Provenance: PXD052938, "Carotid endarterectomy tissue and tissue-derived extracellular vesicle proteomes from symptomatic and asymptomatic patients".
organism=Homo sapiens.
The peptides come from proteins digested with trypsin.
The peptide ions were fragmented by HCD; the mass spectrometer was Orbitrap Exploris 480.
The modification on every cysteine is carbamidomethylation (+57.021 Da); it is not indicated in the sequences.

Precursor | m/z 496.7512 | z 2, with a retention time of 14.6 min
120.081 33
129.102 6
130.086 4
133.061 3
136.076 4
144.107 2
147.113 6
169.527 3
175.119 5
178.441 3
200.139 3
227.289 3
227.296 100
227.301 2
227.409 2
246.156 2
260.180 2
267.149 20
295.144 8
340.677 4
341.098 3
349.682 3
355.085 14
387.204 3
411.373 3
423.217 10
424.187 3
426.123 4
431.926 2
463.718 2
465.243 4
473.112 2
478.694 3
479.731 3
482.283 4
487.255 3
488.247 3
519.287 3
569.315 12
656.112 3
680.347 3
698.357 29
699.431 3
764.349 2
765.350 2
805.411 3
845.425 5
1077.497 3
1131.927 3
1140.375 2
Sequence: FFESHVAR
Chance of being right: 99%
Modifications: none
Molecular formula: C46H65N13O12
Theoretical neutral mass: 991.4876 Da
Share of listed intensity explained: 39%
Bond coverage: 6 of 7
Order not fixed by the main ion series: H5-V6
Matched peaks: imm(F) = 120.08; y1 = 175.12; y2 = 246.16; a2 = 267.15; b2 = 295.14; y6-H2O++ = 340.68; y6++ = 349.68; y7++ = 423.22; b3 = 424.19; y4 = 482.28; y5 = 569.32; y6-H2O = 680.35; y6 = 698.36; y7 = 845.43